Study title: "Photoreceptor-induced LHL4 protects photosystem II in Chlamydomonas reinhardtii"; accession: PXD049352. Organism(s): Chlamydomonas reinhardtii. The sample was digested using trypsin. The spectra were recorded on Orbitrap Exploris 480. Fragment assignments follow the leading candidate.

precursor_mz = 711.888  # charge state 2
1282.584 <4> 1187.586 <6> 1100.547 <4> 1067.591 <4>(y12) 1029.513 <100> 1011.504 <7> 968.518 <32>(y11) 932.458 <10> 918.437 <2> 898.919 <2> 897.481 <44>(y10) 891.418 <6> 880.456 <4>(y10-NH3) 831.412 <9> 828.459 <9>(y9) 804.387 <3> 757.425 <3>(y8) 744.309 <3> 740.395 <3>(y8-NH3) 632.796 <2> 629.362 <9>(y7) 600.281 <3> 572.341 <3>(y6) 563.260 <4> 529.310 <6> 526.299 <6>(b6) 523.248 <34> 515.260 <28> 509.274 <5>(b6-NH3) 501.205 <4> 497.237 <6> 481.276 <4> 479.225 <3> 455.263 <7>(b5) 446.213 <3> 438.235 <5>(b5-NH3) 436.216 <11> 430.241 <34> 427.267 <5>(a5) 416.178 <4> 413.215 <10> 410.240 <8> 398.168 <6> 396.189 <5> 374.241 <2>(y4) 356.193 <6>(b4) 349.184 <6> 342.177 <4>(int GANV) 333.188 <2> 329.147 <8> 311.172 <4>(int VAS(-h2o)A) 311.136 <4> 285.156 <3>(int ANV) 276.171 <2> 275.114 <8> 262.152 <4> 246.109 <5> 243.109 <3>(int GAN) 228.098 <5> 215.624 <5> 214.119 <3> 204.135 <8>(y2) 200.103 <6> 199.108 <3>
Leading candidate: LGANVAS(-h2o)AQGPTGLGK (90%)
Modified residues: dehydration on S7 | Monoisotopic mass: 1421.7627 Da | Share of listed intensity explained: 30% | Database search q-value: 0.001 | Source protein: Photosystem II CP43 reaction center protein (psbC, P10898) | Position in protein: 312-327 | Species: Chlamydomonas reinhardtii | Precursor neutral mass: 1421.761 Da | Residues the ladder does not order: L1-N4, P11-T12, G13-L14, G15-K16